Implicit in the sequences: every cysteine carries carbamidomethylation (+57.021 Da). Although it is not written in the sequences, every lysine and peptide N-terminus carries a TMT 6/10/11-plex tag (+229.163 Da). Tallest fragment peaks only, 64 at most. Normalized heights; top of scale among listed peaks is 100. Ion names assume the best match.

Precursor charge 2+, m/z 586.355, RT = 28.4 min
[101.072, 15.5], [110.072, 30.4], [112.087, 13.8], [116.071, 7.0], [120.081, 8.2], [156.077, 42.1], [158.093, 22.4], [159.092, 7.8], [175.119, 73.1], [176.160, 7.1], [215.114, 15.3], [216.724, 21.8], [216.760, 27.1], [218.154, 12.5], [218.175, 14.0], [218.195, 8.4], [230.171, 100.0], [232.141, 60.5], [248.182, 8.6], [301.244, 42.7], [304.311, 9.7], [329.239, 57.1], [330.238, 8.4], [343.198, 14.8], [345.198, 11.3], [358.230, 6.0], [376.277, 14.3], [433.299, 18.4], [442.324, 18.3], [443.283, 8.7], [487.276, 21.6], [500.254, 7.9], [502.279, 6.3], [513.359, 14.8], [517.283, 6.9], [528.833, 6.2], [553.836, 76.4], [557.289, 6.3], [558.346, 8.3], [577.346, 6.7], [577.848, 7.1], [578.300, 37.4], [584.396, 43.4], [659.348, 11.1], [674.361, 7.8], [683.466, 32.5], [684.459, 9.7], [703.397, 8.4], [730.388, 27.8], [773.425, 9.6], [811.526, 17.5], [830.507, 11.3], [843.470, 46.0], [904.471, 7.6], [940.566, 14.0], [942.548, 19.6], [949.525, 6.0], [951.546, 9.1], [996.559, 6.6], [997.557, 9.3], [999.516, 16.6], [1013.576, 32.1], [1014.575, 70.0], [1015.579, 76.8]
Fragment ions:
| m/z | ion |
|---|---|
| 101.072 | imm(Q) |
| 112.087 | imm(R-NH3) |
| 158.093 | y1-NH3 |
| 175.119 | y1 |
| 215.114 | y2-NH3 |
| 230.171 | cleaved tag |
| 232.141 | y2 |
| 301.244 | a1 |
| 329.239 | b1 |
| 442.324 | b2 |
| 513.359 | b3 |
| 577.346 | parent-H2O 2+ |
| 577.848 | parent-H2O 2+ M+1 |
| 584.396 | b4 |
| 659.348 | y6 |
| 683.466 | b5 |
| 730.388 | y7 |
| 811.526 | b6 |
| 843.470 | y8 |
| 940.566 | b7 |
Shortlist:
1. VLAAVQEGR, confident, 99%
Modifications: only the fixed ones; Chemical formula: C48[13C]4H91N14[15N]O15; Monoisotopic mass: 1170.6924 Da; Explained intensity: 46%; Bonds covered: 8 of 8; Protein: Retinoic acid receptor responder (Tazarotene induced) 1 (Rarres1, Q58NB7); Taxon: Rattus norvegicus

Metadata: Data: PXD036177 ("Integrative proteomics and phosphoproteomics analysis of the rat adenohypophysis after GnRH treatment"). Organism: Rattus norvegicus. Sample details: material: adenohypophysis; multiplexed conditions: negative control and GnRH (gonadorelin) treated. Protein cleavage by trypsin. Acquisition: HCD on Q Exactive HF.